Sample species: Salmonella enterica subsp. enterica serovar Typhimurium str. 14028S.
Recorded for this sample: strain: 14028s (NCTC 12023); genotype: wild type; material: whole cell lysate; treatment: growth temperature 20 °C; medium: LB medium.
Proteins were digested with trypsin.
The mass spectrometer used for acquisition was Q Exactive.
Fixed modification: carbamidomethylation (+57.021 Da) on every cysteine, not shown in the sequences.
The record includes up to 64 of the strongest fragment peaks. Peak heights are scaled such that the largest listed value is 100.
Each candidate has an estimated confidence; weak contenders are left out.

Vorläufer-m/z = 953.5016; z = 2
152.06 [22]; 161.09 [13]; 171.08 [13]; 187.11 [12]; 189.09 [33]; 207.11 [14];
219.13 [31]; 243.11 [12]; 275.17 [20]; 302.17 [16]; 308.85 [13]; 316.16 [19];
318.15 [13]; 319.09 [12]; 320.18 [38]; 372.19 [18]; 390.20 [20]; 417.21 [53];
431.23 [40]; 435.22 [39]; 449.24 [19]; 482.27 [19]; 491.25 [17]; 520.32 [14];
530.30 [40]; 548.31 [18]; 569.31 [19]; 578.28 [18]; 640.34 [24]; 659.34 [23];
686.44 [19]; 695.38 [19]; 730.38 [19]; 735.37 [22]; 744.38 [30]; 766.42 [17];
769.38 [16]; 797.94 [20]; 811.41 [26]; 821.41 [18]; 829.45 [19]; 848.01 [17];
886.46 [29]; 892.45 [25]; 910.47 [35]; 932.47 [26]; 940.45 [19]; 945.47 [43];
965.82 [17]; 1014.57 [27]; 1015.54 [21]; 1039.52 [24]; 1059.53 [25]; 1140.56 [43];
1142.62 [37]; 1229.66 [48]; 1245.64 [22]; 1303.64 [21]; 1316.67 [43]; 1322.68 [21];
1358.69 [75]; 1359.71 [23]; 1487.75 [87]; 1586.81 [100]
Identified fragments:
1586.81	b17
1487.75	b16
1358.69	y15
417.21	b4-18
1229.66	y14
1316.67	b14
530.30	b5-18
435.22	b4
320.18	y3
1142.62	y13
189.09	internal TS
219.13	y2
744.38	b16^2
886.46	y10
1014.57	y11
1059.53	b11-18
892.45	b9
659.34	b6-18
735.37	b16-18^2
1245.64	b13
449.24	internal SFTI
829.45	y9
316.16	b3-18
821.41	b8
372.19	internal GNVT
548.31	b5
491.25	internal FTIE
302.17	y3-18
161.09	internal TS-28
171.08	internal TS-18
243.11	internal AGN
187.11	b2
Candidate: VSFTIESGAKGPAAGNVTSL
Certainty: 0.99
Modified residues: none
Monoisotopic mass: 1904.9844 Da
Mass error: +2.2 ppm
Bond coverage: 14 of 19
Observed mass: 1904.989 Da